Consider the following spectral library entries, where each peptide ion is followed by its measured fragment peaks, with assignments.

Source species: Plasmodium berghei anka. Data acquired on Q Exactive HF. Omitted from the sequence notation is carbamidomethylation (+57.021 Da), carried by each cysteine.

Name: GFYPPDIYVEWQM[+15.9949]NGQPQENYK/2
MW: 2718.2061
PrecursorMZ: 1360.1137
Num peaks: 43
222.181 6
310.139 28 int. PPD
344.082 5
368.162 7 b3
395.231 10
423.224 20 int. PPDI
424.221 14 y3
469.202 7 int. PQEN
511.379 5
553.262 9 y4
558.298 8
586.286 21 int. PPDIY
632.268 6 int. PQENY
657.368 9
685.351 17 int. PPDIYV
716.900 15
760.367 7 y6-18
761.334 6 y6-17
762.376 9 a7
778.371 100 y6
790.371 12 b7
814.396 24
889.404 11 y7-17
908.398 7
951.170 6
963.445 7 y8
1000.460 10
1077.492 8 y9
1136.518 7
1144.533 25 y19-64^2
1176.531 41 y19^2
1224.529 13 y10
1335.581 10 y11-17
1474.673 8 y12-64
1538.656 13 y12
1574.689 9
1629.307 7
1667.693 9 y13
1668.674 10 y13 13C
1766.798 7 y14
1767.796 9 y14 13C
1866.817 9
1929.847 11 y15
Probability correct: 0.99

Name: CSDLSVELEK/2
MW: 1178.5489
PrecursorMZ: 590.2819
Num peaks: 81
84.045 8 Imm-E-18
84.081 10 Imm-K-17
86.097 37 Imm-L/I
90.001 4
101.071 6
101.782 3
102.055 7 Imm-E
111.055 6
116.016 13
129.065 11
129.102 23 y1-18
130.086 12 y1-17
133.043 70 a1
136.075 7
141.102 4
147.113 29 y1
157.061 30
159.113 4 int. SV-28
161.037 5
175.053 11
175.118 11
187.108 9 int. SV
201.124 17 int. LS
203.048 10
220.075 56 a2
226.119 6
229.118 10 int. DL
230.059 15 b2-18
231.043 10
240.133 4
243.134 8 int. EL
248.069 47 b2
254.512 4
258.142 21 y2-18
276.155 22 y2
298.137 4 int. SDL-18
316.150 17 int. SDL
328.060 7
339.164 6
345.086 27 b3-18
346.068 9
363.096 78 b3
372.176 6 int. ELE
387.198 7
389.240 30 y3
429.232 10 int. LSVE
448.185 11
452.253 4
473.246 12
500.266 11 y4-18
518.281 28 y4
528.181 4
536.297 6
540.270 7
544.261 5
546.176 5
547.202 4
558.277 5
581.278 23 precursor-18^2
581.779 25 precursor-18^2 13C
600.819 10
601.329 5
613.273 5
617.354 34 y5
618.347 7 y5 13C
640.359 6
650.355 6
704.382 100 y6
706.890 4
716.377 6
717.377 8
721.475 7
758.407 5
773.307 8 b7-18
817.467 40 y7
820.306 4
907.516 19
932.493 61 y8
1001.504 6
1019.521 30 y9
1029.493 6
Probability correct: 0.99

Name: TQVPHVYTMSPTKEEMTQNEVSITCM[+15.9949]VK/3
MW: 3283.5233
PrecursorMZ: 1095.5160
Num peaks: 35
230.113 100 b2
235.119 29 int. PH
246.181 11 y2
303.245 17
329.182 19 b3
334.188 17 int. VPH
553.245 12 y4
590.293 12 y5-64
621.635 10
654.295 27 y5
662.364 30 b6
767.378 16 y6
790.414 16 y7-64
825.434 13 b7
854.410 42 y7
953.475 26 y8
954.462 16
986.789 15
989.559 18
1013.481 14 y17-18^2
1045.467 13
1057.494 16 b9
1074.873 19
1083.524 16
1132.556 15 y10-64
1144.549 22 b10
1196.569 26 y10
1312.078 18 y22^2
1312.596 25 y22^2 13C
1361.659 24 y12-64
1425.688 15 y12
1447.184 28
1447.642 15
1478.679 17 y25^2
1479.634 16
Probability correct: 0.99

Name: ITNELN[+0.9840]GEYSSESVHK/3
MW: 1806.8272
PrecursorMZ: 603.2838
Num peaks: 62
129.066 7
130.086 12 y1-17
136.076 58 Imm-Y
142.123 26
143.495 6
145.458 6
147.113 11 y1
156.077 7
173.055 8 int. N[+0.9840]G
187.144 62 a2
197.129 10 b2-18
198.089 6 int. TN-18
199.071 15
209.233 13
209.260 100
209.284 12
209.304 7
209.361 6
210.047 8
210.126 7
210.144 12
210.161 14
210.178 13
210.195 11
215.140 35 b2
216.099 47 int. TN
226.083 15 int. NE-18
244.093 45 int. NE
266.162 20 y2-18
284.089 6 int. N[+0.9840]GE-18
284.172 42 y2
302.099 29 int. N[+0.9840]GE
311.171 6 b3-18
328.115 12
329.182 7 b3
345.140 37 int. TNE
357.176 18 int. NEL
387.191 6 y7^2
397.170 8
404.065 7
413.204 14
441.198 9 b4-17
458.224 21 b4
470.273 23 y4
599.311 16 y5
610.271 7 y11-18^2
610.757 8 y11-17^2
619.270 15 y11^2
658.266 6
675.810 16 y12^2
686.346 34
755.366 10 y7-18
759.315 6
773.378 71 y7
936.446 47 y8
1065.484 7 y9
1091.436 11
1122.505 21 b10
1156.544 6
1219.508 14 y11-18
1237.536 65 y11
1350.616 12 y12
Probability correct: 0.99

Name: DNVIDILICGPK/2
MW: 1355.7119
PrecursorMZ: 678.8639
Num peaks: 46
128.904 3
129.102 2 y1-18
133.085 3
141.608 2
143.838 2
148.989 2
185.056 6
185.165 3 int. VI-28
202.082 8 a2
210.081 20
210.106 12
212.016 2
212.067 9 b2-18
213.050 8 b2-17
213.161 2 int. VI
229.119 6 int. ID
230.077 100 b2
244.166 5 y2
265.567 2
284.124 5
301.151 7 a3
301.188 14 y3
328.187 3 int. VID
329.145 30 b3
337.161 3
342.202 8 int. IDI
363.140 3
397.212 5
439.195 3
455.285 6 int. IDIL
461.217 25 y4
574.302 15 y5
575.313 3 y5 13C
614.952 2
635.164 3
661.501 4
662.644 2
687.390 17 y6
688.385 5 y6 13C
723.257 2
800.469 12 y7
861.395 3
915.500 41 y8
1028.582 32 y9
1030.036 2
1127.652 3 y10
Probability correct: 0.99